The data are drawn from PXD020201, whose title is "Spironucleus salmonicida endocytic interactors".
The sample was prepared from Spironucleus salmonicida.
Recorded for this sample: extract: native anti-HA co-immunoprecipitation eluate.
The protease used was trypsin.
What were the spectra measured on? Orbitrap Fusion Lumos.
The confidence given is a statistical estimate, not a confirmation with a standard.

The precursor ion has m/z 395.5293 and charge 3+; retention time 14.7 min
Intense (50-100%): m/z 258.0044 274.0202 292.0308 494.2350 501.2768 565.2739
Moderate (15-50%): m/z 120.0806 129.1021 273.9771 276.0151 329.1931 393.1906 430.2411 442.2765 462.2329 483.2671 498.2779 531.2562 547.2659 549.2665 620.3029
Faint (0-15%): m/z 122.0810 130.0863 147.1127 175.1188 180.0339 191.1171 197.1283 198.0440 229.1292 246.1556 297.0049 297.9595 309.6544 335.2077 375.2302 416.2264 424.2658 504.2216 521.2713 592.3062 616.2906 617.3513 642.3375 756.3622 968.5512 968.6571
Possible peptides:
  KFADSAATM[Oxidation]AR | 0.99
Bonds covered: 7 of 10; Precursor neutral mass: 1183.566 Da
Peak annotations: F immonium 120.0806; y1 175.1188; y2-NH3 229.1292; y2 246.1556; y6-H2O++ 309.6544; b3-H2O 329.1931; y3 393.1906; y4-CH4SO 430.2411; b4 462.2329; y4 494.2350; y5-CH4SO 501.2768; a5 521.2713; b5-H2O 531.2562; y5-H2O 547.2659; b5 549.2665; y5 565.2739; a6 592.3062; b6 620.3029